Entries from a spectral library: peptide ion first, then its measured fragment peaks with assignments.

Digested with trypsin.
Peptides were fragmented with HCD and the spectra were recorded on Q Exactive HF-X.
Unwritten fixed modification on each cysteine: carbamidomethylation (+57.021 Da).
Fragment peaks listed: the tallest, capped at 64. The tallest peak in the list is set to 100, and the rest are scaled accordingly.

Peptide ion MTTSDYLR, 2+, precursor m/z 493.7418
889.464/3
865.421/7
855.432/55 y7
837.419/4 y7-H2O
820.404/3
819.411/13
816.433/47
811.404/3
793.397/3
758.426/6
754.384/100 y6
736.369/4 y6-H2O
710.354/5
703.347/42
685.338/5
659.355/3
653.334/41 y5
574.303/33
566.301/15 y4
470.254/3
459.274/22
451.273/33 y3
442.244/3
434.245/3 y3-NH3
410.209/27
408.718/5
397.201/3
331.213/7
316.136/7 b3-H2O
300.940/5
288.206/3 y2
284.202/5
276.159/4
271.181/4 y2-NH3
258.148/4
244.217/9
243.138/11
233.099/21 b2
229.104/4
219.116/4
215.142/11
215.088/14 b2-H2O
205.104/47 a2
203.105/4 internal TT
201.109/5
189.090/3 internal TS
187.092/3
185.094/7 internal TT-H2O
175.122/25 y1
171.115/19
160.081/83
159.097/3
158.095/3 y1-NH3
157.099/3
153.104/3
147.115/4
145.099/4
143.120/57
136.078/6 Imm-Y
130.088/4
129.104/6
120.083/6
112.078/10
104.055/51 Imm-M
Match probability: 0.99

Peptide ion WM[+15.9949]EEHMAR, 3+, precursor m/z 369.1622
829.413/45
811.397/9
714.383/21
643.306/10 y5
607.294/10
532.267/55
523.264/14
514.263/11 y4
488.732/17
483.739/41
474.734/13
460.198/17 y7^2
428.198/21 y7-CH4SO^2
418.744/9
415.208/9
377.675/11 y6-H2O^2
377.202/21 y3
363.486/11 precursor-NH3^3
355.181/8
351.134/28
350.898/46
350.152/7
342.153/17
341.225/9
332.887/38
329.197/8
327.081/19
323.135/8
300.956/12
300.914/9
298.162/10
290.975/16
288.209/10
268.097/16
257.635/13 y4^2
253.099/10
246.160/13 y2
235.123/53
230.971/18
226.122/7
218.153/7
216.975/10
216.952/9
212.959/11
211.148/16
207.127/14
201.127/24
199.110/8
199.074/22
183.152/100
175.122/17 y1
173.131/55
171.116/7
171.080/9
170.063/94
166.063/21
159.094/43 Imm-W
147.116/9
136.078/18
132.083/29
129.104/22
128.109/49
110.073/50 Imm-H
104.055/15 Imm-M
Match probability: 0.99